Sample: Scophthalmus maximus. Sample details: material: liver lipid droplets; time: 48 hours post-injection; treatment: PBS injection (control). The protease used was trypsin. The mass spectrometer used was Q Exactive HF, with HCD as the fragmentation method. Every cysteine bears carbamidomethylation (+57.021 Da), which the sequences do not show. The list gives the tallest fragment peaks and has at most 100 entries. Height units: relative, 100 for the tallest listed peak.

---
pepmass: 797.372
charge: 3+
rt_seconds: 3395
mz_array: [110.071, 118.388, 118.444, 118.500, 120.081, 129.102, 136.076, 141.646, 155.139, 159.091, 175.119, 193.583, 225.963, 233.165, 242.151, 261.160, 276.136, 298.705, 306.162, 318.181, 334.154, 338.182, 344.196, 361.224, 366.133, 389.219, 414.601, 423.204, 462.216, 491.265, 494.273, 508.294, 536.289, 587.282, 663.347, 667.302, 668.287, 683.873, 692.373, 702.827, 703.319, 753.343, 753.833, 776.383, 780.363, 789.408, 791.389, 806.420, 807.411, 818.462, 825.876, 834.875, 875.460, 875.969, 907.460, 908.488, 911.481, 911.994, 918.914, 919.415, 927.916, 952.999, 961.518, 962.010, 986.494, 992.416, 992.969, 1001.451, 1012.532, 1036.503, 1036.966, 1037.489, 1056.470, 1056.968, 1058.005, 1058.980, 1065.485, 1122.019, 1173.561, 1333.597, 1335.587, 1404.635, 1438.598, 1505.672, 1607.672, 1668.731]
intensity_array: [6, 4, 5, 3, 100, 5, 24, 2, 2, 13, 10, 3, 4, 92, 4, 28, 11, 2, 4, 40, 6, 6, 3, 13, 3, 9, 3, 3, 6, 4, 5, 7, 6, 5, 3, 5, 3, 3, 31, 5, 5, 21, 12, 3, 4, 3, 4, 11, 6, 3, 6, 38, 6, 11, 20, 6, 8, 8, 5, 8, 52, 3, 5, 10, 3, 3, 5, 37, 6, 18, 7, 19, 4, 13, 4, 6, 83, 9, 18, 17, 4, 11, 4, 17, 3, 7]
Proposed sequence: FLGAFWYTACHETNPTGVYR, secure, 99%
Calculated monoisotopic mass: 2389.0950 Da
Explained intensity: 80%
Neutral mass: 2389.094 Da
Order not fixed by the main ion series: P15-T16, G17-V18
What each peak is:
- 120.081: imm(F)
- 233.165: a2
- 1065.485: y18(2+)
- 927.916: y15(2+)
- 318.181: b3
- 834.875: y14(2+)
- 1001.451: y16(2+)
- 692.373: y6
- 261.160: b2
- 136.076: imm(Y)
- 753.343: y13(2+)
- 907.460: y8
- 1036.503: y9
- 1173.561: y10
- 1333.597: y11
- 1505.672: y13
- 159.091: imm(W)
- 1056.968: y18-NH3(2+)
- 361.224: a4
- 806.420: y7
- 1404.635: y12
- 276.136: internal GAF
- 175.119: y1
- 1122.019: y19(2+)
- 389.219: b4
- 919.415: y15-H2O(2+)+i
- 1036.966: y17(2+)
- 508.294: a5
- 1668.731: y14
- 462.216: internal GAFW
- 334.154: internal FW
- 536.289: b5
- 825.876: y14-H2O(2+)
- 338.182: y2
- 110.071: imm(H)
- 918.914: y15-H2O(2+)
- 702.827: y12(2+)
- 587.282: y10(2+)
- 667.302: y11(2+)
- 494.273: y4
- 1056.470: y18-H2O(2+)
- 242.151: internal LGA
- 306.162: internal FW-CO